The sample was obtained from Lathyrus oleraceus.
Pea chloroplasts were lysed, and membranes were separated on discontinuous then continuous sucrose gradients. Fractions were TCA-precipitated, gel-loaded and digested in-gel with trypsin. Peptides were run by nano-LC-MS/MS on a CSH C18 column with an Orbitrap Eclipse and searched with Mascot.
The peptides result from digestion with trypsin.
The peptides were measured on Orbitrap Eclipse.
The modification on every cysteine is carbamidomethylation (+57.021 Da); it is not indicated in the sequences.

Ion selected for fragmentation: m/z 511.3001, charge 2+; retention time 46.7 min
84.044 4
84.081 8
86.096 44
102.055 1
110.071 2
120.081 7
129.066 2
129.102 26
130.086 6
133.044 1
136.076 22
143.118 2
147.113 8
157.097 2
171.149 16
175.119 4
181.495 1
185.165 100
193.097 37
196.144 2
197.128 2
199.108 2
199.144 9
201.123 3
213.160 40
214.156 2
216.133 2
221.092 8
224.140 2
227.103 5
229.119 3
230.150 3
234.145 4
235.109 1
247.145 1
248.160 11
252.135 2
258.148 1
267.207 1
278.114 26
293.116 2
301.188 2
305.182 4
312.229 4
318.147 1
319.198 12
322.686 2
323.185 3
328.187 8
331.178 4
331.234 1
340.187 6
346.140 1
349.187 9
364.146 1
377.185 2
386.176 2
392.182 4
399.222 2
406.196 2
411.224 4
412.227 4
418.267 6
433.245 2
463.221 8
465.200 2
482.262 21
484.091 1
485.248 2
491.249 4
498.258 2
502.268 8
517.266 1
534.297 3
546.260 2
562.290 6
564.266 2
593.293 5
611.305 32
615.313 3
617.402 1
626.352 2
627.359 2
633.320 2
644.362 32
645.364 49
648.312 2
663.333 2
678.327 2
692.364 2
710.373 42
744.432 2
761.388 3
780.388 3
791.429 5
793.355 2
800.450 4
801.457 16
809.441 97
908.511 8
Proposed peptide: LVVVEYATK (99%)
Calculated mass: 1020.5855 Da; Precursor mass error: +0.1 ppm; Bond coverage: 8 of 8; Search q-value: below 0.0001; Protein's organism: Pisum sativum; Order not shown by the fragments: none
Ions assigned: 147.113 y_1, 248.160 y_2, 319.198 y_3, 482.262 y_4, 611.305 y_5, 710.373 y_6, 809.441 y_7, 908.511 y_8, 213.160 b_2, 312.229 b_3, 129.102 y_1-H2O, 130.086 y_1-NH3, 230.150 y_2-H2O, 301.188 y_3-H2O, 593.293 y_5-H2O, 692.364 y_6-H2O, 791.429 y_7-H2O, 185.165 a_2, 171.149 internal VV-CO, 199.144 internal VV, 201.123 internal VE-CO, 229.119 internal VE, 235.109 internal YA, 293.116 internal EY, 328.187 internal VVE, 392.182 internal VEY, 463.221 internal VEYA, 465.200 internal EYAT, 491.249 internal VVEY, 84.044 E-H2O immonium, 84.081 K-NH3 immonium, 86.096 L/I immonium, 102.055 E immonium, 136.076 Y immonium